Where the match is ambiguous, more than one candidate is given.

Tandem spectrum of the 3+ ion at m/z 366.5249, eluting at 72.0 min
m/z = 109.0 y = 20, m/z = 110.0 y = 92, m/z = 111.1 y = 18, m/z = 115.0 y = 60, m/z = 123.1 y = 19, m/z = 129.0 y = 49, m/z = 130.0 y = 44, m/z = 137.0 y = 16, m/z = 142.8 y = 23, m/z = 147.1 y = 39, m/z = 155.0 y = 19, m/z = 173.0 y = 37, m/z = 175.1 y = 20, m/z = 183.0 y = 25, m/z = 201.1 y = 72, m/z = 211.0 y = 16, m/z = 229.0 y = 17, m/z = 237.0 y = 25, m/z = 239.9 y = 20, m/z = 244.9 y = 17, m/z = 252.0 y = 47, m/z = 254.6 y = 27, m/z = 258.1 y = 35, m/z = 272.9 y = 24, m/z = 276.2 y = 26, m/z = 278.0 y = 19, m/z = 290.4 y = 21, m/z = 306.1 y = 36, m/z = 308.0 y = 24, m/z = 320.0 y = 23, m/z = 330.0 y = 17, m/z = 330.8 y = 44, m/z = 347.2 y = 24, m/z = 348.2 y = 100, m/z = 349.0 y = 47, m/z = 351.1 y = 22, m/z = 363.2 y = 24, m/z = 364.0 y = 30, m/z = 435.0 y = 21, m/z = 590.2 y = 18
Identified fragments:
147.1 → y1 +K
276.2 → y2 +E
363.2 → y3 +S
590.2 → y5 +NL
364.0 → y6++ +H
254.6 → b5++
129.0 → y1-H2O
115.0 → a2
110.0 → imm. H
Sequence: AAEVHNLSEK
Probability correct: 0.99
Chemical formula: C46H76N14O17
Theoretical neutral mass: 1096.5513 Da
Explained intensity: 29%
Precursor neutral mass: 1096.553 Da
Residues the ladder does not order: A1-V4, N6-L7

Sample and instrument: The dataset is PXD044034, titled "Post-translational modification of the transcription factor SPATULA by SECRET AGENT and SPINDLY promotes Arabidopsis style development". The sample was sourced from Arabidopsis thaliana. Experimental condition: material: inflorescence. Proteins were proteolysed with trypsin. Peptides were fragmented with HCD and the spectra were recorded on Orbitrap Fusion. Low-resolution MS/MS; allow 0.5 m/z on fragment masses.